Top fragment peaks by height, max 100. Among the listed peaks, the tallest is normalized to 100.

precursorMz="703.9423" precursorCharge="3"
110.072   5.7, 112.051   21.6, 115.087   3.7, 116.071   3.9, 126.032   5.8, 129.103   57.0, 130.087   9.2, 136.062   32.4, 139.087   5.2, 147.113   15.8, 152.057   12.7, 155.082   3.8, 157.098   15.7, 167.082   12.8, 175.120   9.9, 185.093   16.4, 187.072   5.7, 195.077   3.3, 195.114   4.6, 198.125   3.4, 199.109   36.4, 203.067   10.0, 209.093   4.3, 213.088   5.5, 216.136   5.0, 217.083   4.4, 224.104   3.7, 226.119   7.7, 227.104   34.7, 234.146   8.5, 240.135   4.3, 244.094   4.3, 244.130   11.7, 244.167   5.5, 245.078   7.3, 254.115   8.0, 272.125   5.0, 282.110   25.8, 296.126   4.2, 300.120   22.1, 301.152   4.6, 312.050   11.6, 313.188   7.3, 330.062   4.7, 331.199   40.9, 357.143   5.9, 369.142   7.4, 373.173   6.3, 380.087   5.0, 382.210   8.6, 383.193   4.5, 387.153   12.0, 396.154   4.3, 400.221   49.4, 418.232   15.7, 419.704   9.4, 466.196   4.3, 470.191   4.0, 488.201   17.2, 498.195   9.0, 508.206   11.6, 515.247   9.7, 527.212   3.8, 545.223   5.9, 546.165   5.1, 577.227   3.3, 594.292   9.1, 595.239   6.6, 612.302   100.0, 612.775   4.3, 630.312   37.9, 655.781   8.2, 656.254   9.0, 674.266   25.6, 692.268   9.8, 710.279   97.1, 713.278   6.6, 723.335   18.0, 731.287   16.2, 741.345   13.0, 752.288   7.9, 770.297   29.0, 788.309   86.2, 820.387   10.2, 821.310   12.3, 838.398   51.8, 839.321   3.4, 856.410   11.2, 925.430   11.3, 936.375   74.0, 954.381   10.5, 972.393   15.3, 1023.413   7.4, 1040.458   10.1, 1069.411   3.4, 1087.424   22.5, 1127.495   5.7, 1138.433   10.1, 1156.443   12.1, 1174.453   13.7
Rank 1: KDEDGEGGPSDSPEPDS[Phospho]PSK
Conf.: 99%
Theoretical neutral mass: 2108.8059 Da | Error: -0.4 ppm | Matched intensity: 75% | Cleavages seen: 16 of 19 | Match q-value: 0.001 | Source protein: Class II aldolase/adducin N-terminal domain-containing protein (A0A913WXE9) | Organism: Exaiptasia diaphana | Measured neutral mass: 2108.805 Da | Order not shown by the fragments: K1-D2, P9-S10, P15-D16
Assignments:
612.30,y6-H3PO4
710.28,y6
788.31,b8
936.38,y8
129.10,y1-H2O
838.40,y8-H3PO4
400.22,y4-H3PO4
331.20,y3
227.10,b2-NH3
770.30,b8-H2O
282.11,internal-PSD-H2O
674.27,b6
1087.42,b11
300.12,internal-PSD
488.20,b4
185.09,internal-PS
731.29,b7
147.11,y1
157.10,y3-H2O++
972.39,b10
1174.45,b12
741.35,y7-H3PO4
167.08,internal-PS-H2O
821.31,y7-H2O
1156.44,b12-H2O
387.15,internal-PSDS
244.13,b2
925.43,y9-H3PO4
954.38,b10-H2O
1138.43,y10
1040.46,y10-H3PO4
203.07,internal-SD
692.27,y6-H2O
515.25,y5-H3PO4
419.70,y8-H3PO4++
130.09,y1-NH3
498.20,y4
656.25,b6-H2O
234.15,y2
226.12,b2-H2O
1023.41,y9
313.19,y3-H2O
245.08,internal-DE
713.28,b7-H2O
373.17,b3
357.14,b7-H2O++
545.22,b5
187.07,internal-GE
1127.50,y11-H3PO4
213.09,internal-PD
216.14,a2
380.09,internal-PDS[Phospho]
217.08,internal-DE-CO
612.78,y12-H3PO4++
244.09,internal-GEG
470.19,b4-H2O
155.08,internal-GP
527.21,b5-H2O
839.32,y7
1069.41,b11-H2O

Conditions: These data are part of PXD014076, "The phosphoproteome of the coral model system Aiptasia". Material from Exaiptasia diaphana was analysed. The sample: material: whole anemones; extract: TiO2 phosphopeptide enrichment after high pH fractionation. enzyme=trypsin. These are deconvoluted peaks, so an ion of higher charge, the precursor included, can appear at its 1+ m/z.